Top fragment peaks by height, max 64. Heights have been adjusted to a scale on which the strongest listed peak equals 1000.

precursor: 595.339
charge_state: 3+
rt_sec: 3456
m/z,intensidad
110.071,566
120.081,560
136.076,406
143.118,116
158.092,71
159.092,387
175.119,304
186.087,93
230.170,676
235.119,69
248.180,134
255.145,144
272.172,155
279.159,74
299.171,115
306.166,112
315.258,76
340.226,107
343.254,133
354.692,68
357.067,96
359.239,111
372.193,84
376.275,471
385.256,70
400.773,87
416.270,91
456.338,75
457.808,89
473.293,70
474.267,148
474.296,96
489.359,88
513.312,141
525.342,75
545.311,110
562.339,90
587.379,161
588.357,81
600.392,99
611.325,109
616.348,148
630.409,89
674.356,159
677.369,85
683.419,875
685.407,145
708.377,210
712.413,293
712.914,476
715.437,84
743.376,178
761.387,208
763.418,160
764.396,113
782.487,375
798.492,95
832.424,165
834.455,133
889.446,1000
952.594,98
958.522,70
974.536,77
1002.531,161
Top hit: [TMT6plex]-SVEESAGLVGLQLPR
Estimated probability: 90%
Next best: none in contention
Modified residues: a TMT 6/10/11-plex tag on the N-terminus
Theoretical neutral mass: 1783.0043 Da
Share of listed intensity explained: 42%
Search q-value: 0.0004
From protein: Protein FMC1 homolog (Fmc1, Q9CR13)
Species: Mus musculus
Observed mass: 1782.995 Da
Order not shown by the fragments: S1-V2, G10-L11
Fragment assignments: y1 +R = 175.119 | y2 +P = 272.172 | y3 +L = 385.256 | y4 +Q = 513.312 | y6 +GL = 683.419 | y7 +V = 782.487 | y9 +GL = 952.594 | b2 +[TMT6plex]-SV = 416.270 | b3 +E = 545.311 | b4 +E = 674.356 | b5 +S = 761.387 | b6 +A = 832.424 | b7 +G = 889.446 | b8 +L = 1002.531 | y1-NH3 = 158.092 | y2-NH3 = 255.145 | b5-H2O = 743.376 | a8 = 974.536 | int. GLQ = 299.171 | cleaved tag = 230.170

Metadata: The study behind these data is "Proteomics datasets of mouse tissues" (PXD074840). Organism(s): Mus musculus. Recorded for this sample: strain: C57BL/6N; sex: male and female mixed in TMT set. Protease: trypsin. Acquisition details: instrument Orbitrap Exploris 240, fragmentation HCD.